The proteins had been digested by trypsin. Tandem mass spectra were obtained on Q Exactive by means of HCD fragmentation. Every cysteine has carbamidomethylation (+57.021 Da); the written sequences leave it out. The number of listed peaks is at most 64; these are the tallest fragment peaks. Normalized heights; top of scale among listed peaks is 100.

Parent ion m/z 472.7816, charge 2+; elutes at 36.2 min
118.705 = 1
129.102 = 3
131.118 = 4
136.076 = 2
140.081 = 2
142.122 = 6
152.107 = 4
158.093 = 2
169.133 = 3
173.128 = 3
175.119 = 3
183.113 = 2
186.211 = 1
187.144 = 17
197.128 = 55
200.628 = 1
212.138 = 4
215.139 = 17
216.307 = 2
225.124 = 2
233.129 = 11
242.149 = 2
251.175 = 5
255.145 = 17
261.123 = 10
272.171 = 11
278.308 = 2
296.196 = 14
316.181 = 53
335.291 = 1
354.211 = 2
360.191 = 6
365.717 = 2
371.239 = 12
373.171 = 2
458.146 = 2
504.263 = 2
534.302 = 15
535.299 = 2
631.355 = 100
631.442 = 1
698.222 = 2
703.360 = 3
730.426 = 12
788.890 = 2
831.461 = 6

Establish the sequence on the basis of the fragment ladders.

The precursor at m/z 472.7816, charge 2+, has a neutral mass of 943.549 Da.

We read the y series from the C-terminus, starting from water plus a proton (19.018):
y1 175.119: +156.101 = R
y2 272.171: +97.052 = P
y3 371.239: +99.068 = V
y4 534.302: +163.063 = Y
y5 631.355: +97.053 = P
y6 730.426: +99.071 = V
From the final y ion to the full peptide (MH+): 214.13 = a gap that may be L/I + T (this step gives no order)

Reading, N- to C-terminus: [gap 214.13]VPYVPR (unresolved stretches are given as masses).

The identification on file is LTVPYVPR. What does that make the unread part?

- LT: calculated 214.132, observed 214.13
Its calculated mass is 943.549 Da, and the precursor gives 943.549.

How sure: confident
Peak assignments: imm Y (136.076); y1-NH3 (158.093); y1 (175.119); a2 (187.144); b2-H2O (197.128); b2 (215.139); internal PY-CO (233.129); y2-NH3 (255.145); internal PY (261.123); y2 (272.171); b3-H2O (296.196); y5++ (316.181); y3-NH3 (354.211); internal VPY (360.191); y6++ (365.717); y3 (371.239); y4 (534.302); y5 (631.355); y6 (730.426)